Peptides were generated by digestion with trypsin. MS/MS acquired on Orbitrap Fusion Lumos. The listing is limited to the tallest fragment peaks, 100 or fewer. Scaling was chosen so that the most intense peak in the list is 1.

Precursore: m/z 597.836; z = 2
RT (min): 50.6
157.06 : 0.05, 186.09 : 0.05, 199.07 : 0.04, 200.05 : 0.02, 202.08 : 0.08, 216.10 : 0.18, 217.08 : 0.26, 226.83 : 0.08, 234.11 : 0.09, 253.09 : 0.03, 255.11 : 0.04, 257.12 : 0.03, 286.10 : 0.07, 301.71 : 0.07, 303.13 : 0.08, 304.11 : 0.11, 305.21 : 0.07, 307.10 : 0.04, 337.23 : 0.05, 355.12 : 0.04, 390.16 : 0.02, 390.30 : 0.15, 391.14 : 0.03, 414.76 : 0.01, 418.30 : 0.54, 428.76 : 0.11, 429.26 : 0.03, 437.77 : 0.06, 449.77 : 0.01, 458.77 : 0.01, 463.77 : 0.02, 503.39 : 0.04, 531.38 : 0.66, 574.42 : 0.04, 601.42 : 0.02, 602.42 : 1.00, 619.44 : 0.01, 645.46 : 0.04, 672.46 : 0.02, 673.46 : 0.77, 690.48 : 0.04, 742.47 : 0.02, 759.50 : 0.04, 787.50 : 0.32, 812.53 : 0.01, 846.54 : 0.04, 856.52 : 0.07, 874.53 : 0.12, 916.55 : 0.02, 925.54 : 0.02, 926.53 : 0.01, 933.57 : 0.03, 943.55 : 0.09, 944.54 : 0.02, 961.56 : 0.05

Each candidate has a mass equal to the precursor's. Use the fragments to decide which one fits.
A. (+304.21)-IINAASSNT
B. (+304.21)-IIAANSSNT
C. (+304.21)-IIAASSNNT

Answer: B, (+304.21)-IIAANSSNT. Matched b and y ions: 6 for A, 8 for B and 6 for C.

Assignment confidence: 99%
Fragment ions: 602.42 is b3+, 673.46 is b4+, 531.38 is b2+, 418.30 is b1+, 787.50 is b5+, 217.08 is y2-NH3+, 216.10 is y2-H2O+, 390.30 is a1+, 874.53 is b6+, 304.11 is y3-NH3+, 234.11 is y2+, 943.55 is b7-H2O+, 202.08 is internal-NS, 303.13 is y3-H2O+, 305.21 is cleaved tag, 856.52 is b6-H2O+, 961.56 is b7+, 186.09 is internal-AN, 645.46 is a4+, 759.50 is a5+, 503.39 is a2+, 846.54 is a6+, 574.42 is a3+, 933.57 is a7+, 391.14 is y4-NH3+, 257.12 is internal-AAN, 390.16 is y4-H2O+, 944.54 is b7-NH3+